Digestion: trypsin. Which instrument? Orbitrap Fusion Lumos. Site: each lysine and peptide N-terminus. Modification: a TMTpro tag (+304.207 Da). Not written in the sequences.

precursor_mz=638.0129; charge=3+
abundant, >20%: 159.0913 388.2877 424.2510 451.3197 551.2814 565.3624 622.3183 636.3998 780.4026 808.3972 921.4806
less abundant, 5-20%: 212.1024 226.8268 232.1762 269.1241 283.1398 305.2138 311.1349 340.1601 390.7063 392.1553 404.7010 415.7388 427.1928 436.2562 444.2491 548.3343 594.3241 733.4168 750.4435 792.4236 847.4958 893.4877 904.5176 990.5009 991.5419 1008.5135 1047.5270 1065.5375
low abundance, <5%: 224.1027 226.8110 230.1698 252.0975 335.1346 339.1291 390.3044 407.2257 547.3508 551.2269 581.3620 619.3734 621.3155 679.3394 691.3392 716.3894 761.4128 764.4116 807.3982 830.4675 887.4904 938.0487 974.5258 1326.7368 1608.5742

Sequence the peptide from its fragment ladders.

The precursor at m/z 638.0129 with charge 3+ has a neutral mass of 1911.017 Da.

y series | from C-terminus | start H2O + H+ (19.018):
y1 451.3197: +432.3019 = K(+304.21)
y2 565.3624: +114.0427 = N
y3 636.3998: +71.0374 = A
y4 750.4435: +114.0437 = N
y5 847.4958: +97.0523 = P
y6 904.5176: +57.0218 = G
y7 991.5419: +87.0243 = S
Spacing between the final y ion and MH+: 920.48 = a gap of unknown composition

b series (read from the N-terminus; start 1.007, a proton):
b1 436.2562: +435.2489 = M with the terminal +304.21
b2 551.2814: +115.0252 = D
b3 622.3183: +71.0369 = A
b4 808.3972: +186.0789 = W
b5 921.4806: +113.0834 = L/I
b6 1008.5135: +87.0329 = S
b7 1065.5375: +57.0240 = G

The matched sequence, MDAWLSGPNANK, has a theoretical mass of 1911.017 Da. The mass differences alone cannot distinguish L from I.

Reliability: 99%
Identified fragments: 622.3183 = b_3+; 808.3972 = b_4+; 565.3624 = y_2+; 451.3197 = y_1+; 551.2814 = b_2+; 636.3998 = y_3+; 159.0913 = immonium W; 780.4026 = a_4+; 921.4806 = b_5+; 424.2510 = y_5++; 212.1024 = internal PN; 750.4435 = y_4+; 305.2138 = cleaved tag; 847.4958 = y_5+; 436.2562 = b_1+; 991.5419 = y_7+; 1008.5135 = b_6+; 990.5009 = b_6-H2O+; 594.3241 = a_3+; 1065.5375 = b_7+; 904.5176 = y_6+; 1047.5270 = b_7-H2O+; 733.4168 = y_4-NH3+; 415.7388 = y_5-NH3++; 548.3343 = y_2-NH3+; 269.1241 = internal GPN; 283.1398 = internal PNA; 340.1601 = internal GPNA; 893.4877 = a_5+; 444.2491 = y_6-NH3++; 974.5258 = y_7-NH3+; 619.3734 = y_3-NH3+; 830.4675 = y_5-NH3+; 887.4904 = y_6-NH3+; 547.3508 = y_2-H2O+